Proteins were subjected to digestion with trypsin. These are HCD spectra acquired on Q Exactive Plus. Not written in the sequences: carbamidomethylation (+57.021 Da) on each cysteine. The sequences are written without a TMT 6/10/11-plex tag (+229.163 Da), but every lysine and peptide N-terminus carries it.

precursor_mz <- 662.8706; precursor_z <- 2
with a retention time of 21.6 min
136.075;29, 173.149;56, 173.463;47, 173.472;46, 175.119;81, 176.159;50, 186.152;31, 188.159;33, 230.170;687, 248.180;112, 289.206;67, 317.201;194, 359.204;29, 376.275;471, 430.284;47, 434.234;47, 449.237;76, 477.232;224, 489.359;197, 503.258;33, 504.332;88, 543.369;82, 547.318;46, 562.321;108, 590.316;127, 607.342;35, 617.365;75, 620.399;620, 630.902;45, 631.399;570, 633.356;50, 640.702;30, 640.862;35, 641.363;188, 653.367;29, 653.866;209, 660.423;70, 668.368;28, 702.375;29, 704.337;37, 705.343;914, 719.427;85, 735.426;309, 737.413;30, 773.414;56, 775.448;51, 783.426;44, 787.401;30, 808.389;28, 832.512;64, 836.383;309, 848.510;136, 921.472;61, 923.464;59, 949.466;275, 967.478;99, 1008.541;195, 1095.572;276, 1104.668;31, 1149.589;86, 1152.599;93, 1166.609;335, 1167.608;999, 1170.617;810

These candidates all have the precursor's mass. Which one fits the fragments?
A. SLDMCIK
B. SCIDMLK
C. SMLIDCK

Option: B; peptide: SCIDMLK. Match counts for b and y ions: 7 for A, 12 for B and 4 for C.

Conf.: almost certain
Assigned peaks:
230.170: cleaved tag
289.206: a1
317.201: b1
376.275: y1
449.237: a2
477.232: b2
489.359: y2
562.321: a3
590.316: b3
620.399: y3
653.866: precursor-H2O²⁺
705.343: b4
735.426: y4
808.389: a5
836.383: b5
848.510: y5
921.472: a6
949.466: b6
1008.541: y6